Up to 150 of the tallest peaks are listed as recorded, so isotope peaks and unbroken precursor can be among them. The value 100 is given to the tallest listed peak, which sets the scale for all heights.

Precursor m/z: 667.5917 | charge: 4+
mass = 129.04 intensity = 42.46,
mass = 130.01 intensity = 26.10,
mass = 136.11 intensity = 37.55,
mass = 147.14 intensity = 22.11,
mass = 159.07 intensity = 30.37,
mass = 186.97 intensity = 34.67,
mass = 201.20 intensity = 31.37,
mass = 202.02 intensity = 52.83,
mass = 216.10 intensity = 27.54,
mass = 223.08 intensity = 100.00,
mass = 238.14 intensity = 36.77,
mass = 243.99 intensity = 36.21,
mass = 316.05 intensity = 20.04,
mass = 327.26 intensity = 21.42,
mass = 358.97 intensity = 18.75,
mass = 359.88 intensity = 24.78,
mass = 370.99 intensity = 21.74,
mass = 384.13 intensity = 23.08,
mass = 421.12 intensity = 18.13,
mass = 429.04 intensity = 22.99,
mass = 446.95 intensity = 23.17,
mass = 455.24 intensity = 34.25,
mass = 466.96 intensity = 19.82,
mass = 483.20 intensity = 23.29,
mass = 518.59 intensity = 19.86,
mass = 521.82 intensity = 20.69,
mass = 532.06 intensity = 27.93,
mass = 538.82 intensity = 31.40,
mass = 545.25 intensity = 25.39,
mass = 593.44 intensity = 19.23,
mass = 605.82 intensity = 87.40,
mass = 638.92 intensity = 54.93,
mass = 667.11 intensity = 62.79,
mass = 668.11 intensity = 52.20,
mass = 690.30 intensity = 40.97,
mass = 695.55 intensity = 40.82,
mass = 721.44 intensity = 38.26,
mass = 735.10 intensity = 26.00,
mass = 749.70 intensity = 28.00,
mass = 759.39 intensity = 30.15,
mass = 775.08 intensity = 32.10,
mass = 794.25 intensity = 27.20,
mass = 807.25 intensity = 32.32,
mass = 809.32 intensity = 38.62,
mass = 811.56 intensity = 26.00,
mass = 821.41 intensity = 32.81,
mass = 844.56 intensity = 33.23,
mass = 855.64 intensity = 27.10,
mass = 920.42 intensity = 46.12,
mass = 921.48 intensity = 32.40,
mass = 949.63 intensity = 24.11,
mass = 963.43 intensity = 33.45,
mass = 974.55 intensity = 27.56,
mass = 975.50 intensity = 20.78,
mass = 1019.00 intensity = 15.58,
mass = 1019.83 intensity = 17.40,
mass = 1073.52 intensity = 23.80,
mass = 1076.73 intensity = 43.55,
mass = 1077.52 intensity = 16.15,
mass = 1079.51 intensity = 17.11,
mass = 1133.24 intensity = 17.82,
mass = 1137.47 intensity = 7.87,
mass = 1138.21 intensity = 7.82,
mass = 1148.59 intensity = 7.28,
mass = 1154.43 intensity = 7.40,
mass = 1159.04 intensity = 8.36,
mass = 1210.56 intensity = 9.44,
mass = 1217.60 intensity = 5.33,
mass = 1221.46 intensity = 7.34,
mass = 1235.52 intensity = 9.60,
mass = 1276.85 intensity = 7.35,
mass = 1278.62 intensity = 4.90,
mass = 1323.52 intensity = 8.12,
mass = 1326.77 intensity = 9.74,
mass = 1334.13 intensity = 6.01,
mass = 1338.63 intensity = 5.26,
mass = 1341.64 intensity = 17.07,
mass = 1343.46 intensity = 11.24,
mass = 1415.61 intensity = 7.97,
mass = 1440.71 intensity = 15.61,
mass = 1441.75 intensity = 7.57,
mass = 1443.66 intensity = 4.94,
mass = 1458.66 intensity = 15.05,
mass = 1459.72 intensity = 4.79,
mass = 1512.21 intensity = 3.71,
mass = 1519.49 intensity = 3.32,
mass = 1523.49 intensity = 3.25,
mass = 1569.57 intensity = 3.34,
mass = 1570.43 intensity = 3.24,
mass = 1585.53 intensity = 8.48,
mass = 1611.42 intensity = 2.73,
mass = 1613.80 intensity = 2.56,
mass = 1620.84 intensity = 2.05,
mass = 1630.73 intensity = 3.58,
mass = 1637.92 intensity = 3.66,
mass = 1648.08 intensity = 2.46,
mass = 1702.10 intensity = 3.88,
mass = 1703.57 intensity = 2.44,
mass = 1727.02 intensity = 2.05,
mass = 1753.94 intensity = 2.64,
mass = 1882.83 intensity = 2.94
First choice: NETASKEDQFQLSLLAAMGTTQRK
How sure: very high, 99%
PTMs: none
Formula: C112H187N33O40S
Calculated monoisotopic mass: 2666.3334 Da
Bond coverage: 12 of 23
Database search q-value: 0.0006
Stretches of unproven order: N1-E2, A4-K6, E7-F10, S13-L14, G19-R23
Assigned peaks: y1 +K 147.14, y6 690.30, y7 +M 821.41, y8++ +A 446.95, y9 +A 963.43, y10++ +L 538.82, y12++ +SL 638.92, y13++ +L 695.55, y14++ +Q 759.39, y18++ 1019.00, y21+++ +ASK 775.08, b2 +NE 243.99, b6++ 316.05, b11 1278.62, y1-H2O 129.04, y3++ or a2 216.10

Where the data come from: Taxon: Xenopus laevis. Sample details: material: egg extract; extract: biotinylated H3.3 N-terminal tail peptide pull-down, streptavidin beads. Protease: trypsin. Instrument used: Orbitrap Fusion. Fragmentation used: HCD. Low-resolution MS/MS; allow 0.5 m/z on fragment masses.